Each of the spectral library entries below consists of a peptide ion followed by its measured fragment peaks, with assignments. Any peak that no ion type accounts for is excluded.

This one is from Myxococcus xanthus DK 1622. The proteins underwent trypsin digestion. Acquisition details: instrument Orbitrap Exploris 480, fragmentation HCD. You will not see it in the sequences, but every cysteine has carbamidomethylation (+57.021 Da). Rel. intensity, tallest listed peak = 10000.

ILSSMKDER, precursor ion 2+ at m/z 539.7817
304.16;4375 y2
426.70;3716 y7^2
483.24;3409 y8^2
530.78;1041 prec-H2O^2
678.32;945 y5
765.36;1058 y6
775.41;1837 b7
852.39;10000 y7
965.48;1763 y8
Estimated confidence: 0.99